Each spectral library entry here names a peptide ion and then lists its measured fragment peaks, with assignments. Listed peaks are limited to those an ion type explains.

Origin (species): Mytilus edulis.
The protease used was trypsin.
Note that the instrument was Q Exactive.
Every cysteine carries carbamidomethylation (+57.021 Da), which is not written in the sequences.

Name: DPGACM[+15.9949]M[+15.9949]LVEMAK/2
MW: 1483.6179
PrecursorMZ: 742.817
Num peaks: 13
129.102 100 y1-H2O
130.087 39 y1-NH3
147.113 60 y1
185.092 72 a2
201.123 40 y2-NH3
213.086 35 b2
218.150 33 y2
270.108 47 b3
341.145 20 b4
349.191 24 y3
478.230 39 y4
577.299 22 y5
1080.489 27 y9-CH4SO
Certainty: 0.99

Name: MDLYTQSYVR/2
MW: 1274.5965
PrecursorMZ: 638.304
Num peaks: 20
101.071 7 Q immonium
104.053 27 M immonium
136.075 39 Y immonium
175.118 35 y1
201.122 10 internal-DL-CO
219.079 20 a2
229.117 5 internal-DL
230.112 5 internal-TQ
247.074 82 b2
332.161 5 a3
360.156 29 b3
437.250 5 y3
524.281 25 y4
635.315 7 y5-NH3
652.339 28 y5
753.386 100 y6
898.444 8 y7-H2O
916.449 82 y7
1029.533 28 y8
1144.558 30 y9
Certainty: 0.99

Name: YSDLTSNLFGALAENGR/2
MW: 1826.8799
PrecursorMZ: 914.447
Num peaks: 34
136.075 27 Y immonium
175.118 5 y1
223.107 6 a2
232.139 5 y2
251.101 6 b2
276.133 5 internal-FGA
329.155 4 y3-NH3
330.165 3 internal-DLT
346.181 18 y3
348.118 17 b3-H2O
366.129 34 b3
416.212 3 internal-LTSN
417.198 5 internal-SDLT
475.225 10 y4
546.262 22 y5
562.248 6 b5-H2O
580.258 4 b5
649.282 4 b6-H2O
659.345 20 y6
730.385 12 y7
764.308 4 b7-NH3
787.404 81 y8
877.395 4 b8-NH3
894.416 5 b8
934.472 100 y9
1047.557 33 y10
1144.571 4 y11-NH3
1161.596 31 y11
1231.607 5 y12-NH3
1248.630 60 y12
1332.660 5 y13-NH3
1349.677 45 y13
1462.773 4 y14
1577.786 3 y15
Certainty: 0.99

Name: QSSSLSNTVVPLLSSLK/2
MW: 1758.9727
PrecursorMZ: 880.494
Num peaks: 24
129.102 24 y1-H2O
147.112 7 y1
173.128 6 internal-SL-CO
198.087 5 b2-H2O
199.071 7 b2-NH3
201.124 8 internal-SL
211.144 7 internal-PL
216.097 9 b2
260.194 5 y2
285.120 5 b3-H2O
315.165 5 internal-LSN
324.226 6 internal-PLL
347.229 6 y3
434.261 10 y4
547.344 18 y5
739.468 6 y7-H2O
757.480 100 y7
856.545 29 y8
871.490 17 parent-H2O^2+
955.617 21 y9
985.500 5 b10-H2O
1056.664 19 y10
1240.720 8 y12-NH3
1257.734 35 y12
Certainty: 0.99